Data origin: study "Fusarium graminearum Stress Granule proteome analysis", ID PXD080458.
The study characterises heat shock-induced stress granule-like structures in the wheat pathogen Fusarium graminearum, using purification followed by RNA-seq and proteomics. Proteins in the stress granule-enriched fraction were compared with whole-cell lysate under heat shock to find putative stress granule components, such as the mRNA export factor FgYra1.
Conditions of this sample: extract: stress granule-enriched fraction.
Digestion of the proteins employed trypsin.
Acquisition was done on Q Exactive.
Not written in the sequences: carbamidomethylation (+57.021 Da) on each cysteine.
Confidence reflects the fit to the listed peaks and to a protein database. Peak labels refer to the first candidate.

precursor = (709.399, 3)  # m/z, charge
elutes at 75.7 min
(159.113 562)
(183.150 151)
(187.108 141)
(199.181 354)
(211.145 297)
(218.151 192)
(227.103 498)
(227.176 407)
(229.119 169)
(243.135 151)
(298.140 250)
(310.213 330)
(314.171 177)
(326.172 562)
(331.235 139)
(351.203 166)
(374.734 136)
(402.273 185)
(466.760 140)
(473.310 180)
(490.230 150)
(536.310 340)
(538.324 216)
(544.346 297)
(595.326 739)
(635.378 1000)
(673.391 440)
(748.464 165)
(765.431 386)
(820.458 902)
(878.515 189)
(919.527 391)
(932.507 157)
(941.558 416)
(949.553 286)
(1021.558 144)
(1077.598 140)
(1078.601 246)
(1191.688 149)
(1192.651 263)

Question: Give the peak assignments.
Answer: y2 (218.151); y3 (331.235); y4 (402.273); y5 (473.310); y6 (544.346); y7 (673.391); y8 (820.458); y9 (919.527); y11 (1077.598); b2 (187.108); a2 (159.113); int VPL (310.213); int VPE (326.172); int PEVPL (536.310); int PLVID (538.324); int PEVPLV (635.378)

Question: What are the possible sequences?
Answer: SVPEVPLVIDSAVFEAAAIAK
Match confidence: secure, 99%

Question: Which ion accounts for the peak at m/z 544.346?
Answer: m/z 544.346 represents y6, namely the last 6 residues (AAAIAK), charge 1+.

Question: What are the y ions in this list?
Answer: y2, y3, y4, y5, y6, y7, y8, y9 and y11.